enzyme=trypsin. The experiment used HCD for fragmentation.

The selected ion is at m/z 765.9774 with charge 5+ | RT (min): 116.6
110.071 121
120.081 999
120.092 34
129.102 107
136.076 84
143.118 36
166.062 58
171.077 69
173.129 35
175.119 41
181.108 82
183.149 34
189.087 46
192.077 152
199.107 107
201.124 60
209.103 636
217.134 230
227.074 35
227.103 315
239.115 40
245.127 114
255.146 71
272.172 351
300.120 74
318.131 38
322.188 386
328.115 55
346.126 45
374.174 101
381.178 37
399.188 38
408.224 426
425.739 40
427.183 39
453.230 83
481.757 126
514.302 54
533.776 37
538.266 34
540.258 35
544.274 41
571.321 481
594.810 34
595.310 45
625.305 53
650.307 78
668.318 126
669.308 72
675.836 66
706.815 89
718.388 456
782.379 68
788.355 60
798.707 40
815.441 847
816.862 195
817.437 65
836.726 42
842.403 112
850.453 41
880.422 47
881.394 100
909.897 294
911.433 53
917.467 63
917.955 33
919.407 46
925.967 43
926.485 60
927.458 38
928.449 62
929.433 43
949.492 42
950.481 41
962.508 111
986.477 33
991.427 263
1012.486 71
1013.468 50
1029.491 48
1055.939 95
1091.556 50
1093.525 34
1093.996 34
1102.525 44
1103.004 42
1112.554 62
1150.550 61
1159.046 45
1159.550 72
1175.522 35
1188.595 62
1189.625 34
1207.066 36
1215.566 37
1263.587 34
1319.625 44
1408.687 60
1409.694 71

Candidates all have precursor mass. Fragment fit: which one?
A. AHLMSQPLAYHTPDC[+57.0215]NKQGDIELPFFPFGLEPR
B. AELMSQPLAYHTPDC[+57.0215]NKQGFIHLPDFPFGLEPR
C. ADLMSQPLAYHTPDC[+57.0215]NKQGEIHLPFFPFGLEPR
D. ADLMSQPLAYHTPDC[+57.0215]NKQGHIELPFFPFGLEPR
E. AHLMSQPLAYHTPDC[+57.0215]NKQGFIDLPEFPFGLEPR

Candidate E. Compare the matched b and y ions: 18 for A, 9 for B, 10 for C, 10 for D and 23 for E.

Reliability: 99%
Ion assignments: 175.119 y1, 272.172 y2, 514.302 y4, 571.321 y5, 718.388 y6, 815.441 y7, 408.224 y7^2, 962.508 y8, 481.757 y8^2, 1091.556 y9, 1188.595 y10, 594.810 y10^2, 209.103 b2, 322.188 b3, 453.230 b4, 540.258 b5, 668.318 b6, 949.492 b9, 1112.554 b10, 625.305 b11^2, 675.836 b12^2, 842.403 b22^3, 1319.625 b23^2, 255.146 y2-NH3, 650.307 b6-H2O, 909.897 b16-H2O^2, 181.108 a2, 199.107 int(TP), 217.134 int(FP-CO), 227.103 int(PE), 239.115 int(HT), 245.127 int(FP), 374.174 int(PEF), 544.274 int(PFGLE), 110.071 imm(H), 120.081 imm(F), 136.076 imm(Y), 595.310 y10^2 13C